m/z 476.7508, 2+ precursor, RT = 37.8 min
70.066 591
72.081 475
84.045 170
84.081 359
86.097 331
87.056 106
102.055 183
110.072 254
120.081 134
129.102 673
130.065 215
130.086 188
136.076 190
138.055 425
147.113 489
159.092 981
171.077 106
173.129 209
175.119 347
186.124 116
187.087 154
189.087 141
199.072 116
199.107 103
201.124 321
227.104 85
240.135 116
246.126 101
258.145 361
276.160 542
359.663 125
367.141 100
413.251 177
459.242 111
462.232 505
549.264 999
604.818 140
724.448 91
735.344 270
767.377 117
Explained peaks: y1-18 (129.102), y1 (147.113), immonium V (72.081), immonium K-17 (84.081), y2-17 (201.124), b6 (735.344), y1-17 (130.086), immonium E (102.055), immonium E-18 (84.045), immonium F (120.081), b6-17^2+ (359.663), y6 (767.377), b2 (186.124), b4 (459.242)
Top hit: GKVC[Propionamide]FEAK, probability 0.60; alternatively something unlisted, probability 0.40
Observed mass: 951.487 Da

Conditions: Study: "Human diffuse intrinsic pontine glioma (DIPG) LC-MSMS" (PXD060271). The sample comes from Homo sapiens. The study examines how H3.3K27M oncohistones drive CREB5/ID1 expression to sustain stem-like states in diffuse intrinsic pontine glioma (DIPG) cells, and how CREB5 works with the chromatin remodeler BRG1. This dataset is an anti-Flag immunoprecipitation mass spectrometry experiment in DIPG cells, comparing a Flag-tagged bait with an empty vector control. Whole cell lysates pulled down with anti-Flag affinity gel; eluates run on SDS-PAGE, Coomassie-stained, all bands excised and in-gel digested; LC-MS/MS on Q Exactive HF; proteins searched against human UniProt at 1% FDR. Digestion of the proteins employed trypsin. MS/MS on Q Exactive HF, fragmentation by HCD.